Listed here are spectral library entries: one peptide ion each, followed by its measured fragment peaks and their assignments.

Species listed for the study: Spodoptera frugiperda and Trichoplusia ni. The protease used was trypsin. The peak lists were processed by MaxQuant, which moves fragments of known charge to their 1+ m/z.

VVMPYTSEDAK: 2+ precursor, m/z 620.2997
(136.076,1) [Imm-Y] | (147.113,1) [y1+] | (171.149,25) [a2+] | (199.144,32) [b2+] | (201.106,1) [int(MP-CO)] |
(218.150,6) [y2+] | (229.101,1) [int(MP)] | (233.129,4) [int(PY-CO)] | (261.124,3) [int(PY)] | (285.163,3) |
(330.185,1) [b3+] | (333.177,2) [y3+] | (362.171,3) [int(PYT)] | (392.165,2) [int(MPY)] | (433.157,1) [int(TSED)] |
(462.220,2) [y4+] | (549.252,7) [y5+] | (560.236,1) | (578.248,2) [int(PYTSE)] | (650.300,15) [y6+] |
(675.263,2) | (693.274,8) [int(PYTSED)] | (746.299,1) | (764.313,2) | (782.325,1) |
(795.354,1) [y7-H2O+] | (813.364,15) [y7+] | (824.313,4) | (892.406,8) [y8-H2O+] | (895.350,1) |
(910.416,100) [y8+] | (1023.447,3) [y9-H2O+] | (1041.457,34) [y9+] | (1140.525,3) [y10+]
Confidence: 0.99